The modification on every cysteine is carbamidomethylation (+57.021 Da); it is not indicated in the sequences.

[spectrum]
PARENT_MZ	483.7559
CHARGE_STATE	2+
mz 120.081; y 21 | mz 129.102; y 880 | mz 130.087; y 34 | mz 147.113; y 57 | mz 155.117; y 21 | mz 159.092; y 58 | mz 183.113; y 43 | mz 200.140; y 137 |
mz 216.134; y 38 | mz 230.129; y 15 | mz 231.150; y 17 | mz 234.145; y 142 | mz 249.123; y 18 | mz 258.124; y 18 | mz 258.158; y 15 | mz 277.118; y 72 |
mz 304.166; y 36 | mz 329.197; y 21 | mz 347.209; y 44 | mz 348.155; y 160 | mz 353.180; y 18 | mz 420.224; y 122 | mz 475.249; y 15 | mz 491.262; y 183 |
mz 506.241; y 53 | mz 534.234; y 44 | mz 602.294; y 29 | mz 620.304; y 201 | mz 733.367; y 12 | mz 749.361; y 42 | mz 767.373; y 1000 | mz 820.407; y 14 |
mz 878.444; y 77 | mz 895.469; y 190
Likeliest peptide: AKFEAWSK - 99%
Mods: none
Elemental formula: C46H67N11O12
Precursor mass error: +0.2 ppm
Share of listed intensity explained: 96%
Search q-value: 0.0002
Observed mass: 965.497 Da
Peak identities: 120.081 [Imm-F], 129.102 [y1-H2O], 130.087 [y1-NH3], 147.113 [y1], 159.092 [Imm-W], 183.113 [b2-NH3], 200.140 [b2], 216.134 [y2-H2O], 230.129 [int(AW-CO)], 234.145 [y2], 249.123 [int(FE-CO)], 258.124 [int(AW)], 277.118 [int(FE)], 329.197 [b3-H2O], 347.209 [b3], 348.155 [int(FEA)], 420.224 [y3], 475.249 [parent-NH3++], 491.262 [y4], 534.234 [int(FEAW)], 602.294 [y5-H2O], 620.304 [y5], 733.367 [b6], 749.361 [y6-H2O], 767.373 [y6], 820.407 [b7], 878.444 [y7-NH3], 895.469 [y7]

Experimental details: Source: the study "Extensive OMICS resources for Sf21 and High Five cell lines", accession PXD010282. Species in the dataset: Spodoptera frugiperda and Trichoplusia ni. Conditions of this sample: strain: High Five; material: cells; extract: tryptic peptides, high pH reversed-phase prefractionated; method: MaxQuant Andromeda peak list, HCD FTMS. The proteins were cleaved with trypsin. The peak lists were processed by MaxQuant, which moves fragments of known charge to their 1+ m/z.